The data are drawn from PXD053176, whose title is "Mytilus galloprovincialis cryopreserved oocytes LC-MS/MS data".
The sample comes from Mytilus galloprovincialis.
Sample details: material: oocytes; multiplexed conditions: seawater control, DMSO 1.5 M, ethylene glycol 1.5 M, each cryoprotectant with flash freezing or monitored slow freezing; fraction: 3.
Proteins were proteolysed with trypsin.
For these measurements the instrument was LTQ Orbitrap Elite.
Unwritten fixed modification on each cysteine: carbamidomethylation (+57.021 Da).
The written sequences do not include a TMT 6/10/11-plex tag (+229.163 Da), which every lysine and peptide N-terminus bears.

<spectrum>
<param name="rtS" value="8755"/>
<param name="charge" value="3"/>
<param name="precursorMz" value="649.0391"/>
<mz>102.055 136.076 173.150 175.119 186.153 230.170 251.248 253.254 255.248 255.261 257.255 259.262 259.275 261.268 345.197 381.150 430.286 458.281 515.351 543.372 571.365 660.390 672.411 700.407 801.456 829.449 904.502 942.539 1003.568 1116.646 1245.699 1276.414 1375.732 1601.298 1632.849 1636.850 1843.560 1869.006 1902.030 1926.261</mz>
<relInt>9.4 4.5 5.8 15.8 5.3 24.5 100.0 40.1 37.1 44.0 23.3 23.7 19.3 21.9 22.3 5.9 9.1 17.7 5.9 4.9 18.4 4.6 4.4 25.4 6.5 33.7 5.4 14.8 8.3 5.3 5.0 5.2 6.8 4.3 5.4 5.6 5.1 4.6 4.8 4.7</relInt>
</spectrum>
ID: DLIEELVQEN(+0.98)KR
Certainty: 70%
Other contenders: DLIEELVQ(+0.98)ENKR 25%
The fragments leave the site open.
From protein: Vitellogenin (MGAL_10B083961, A0A8B6F3S5); Observed mass: 1944.095 Da
Fragment annotation (first sequence):
E immonium 102.06
y(1) 175.12
whole tag 230.17
b(1) 345.20
a(2) 430.29
b(2) 458.28
y(2)-NH3 515.35
a(3) 543.37
b(3) 571.37
a(4) 672.41
b(4) 700.41
a(5) 801.46
b(5) 829.45
y(5) 904.50
b(6) 942.54
y(6) 1003.57
y(8) 1245.70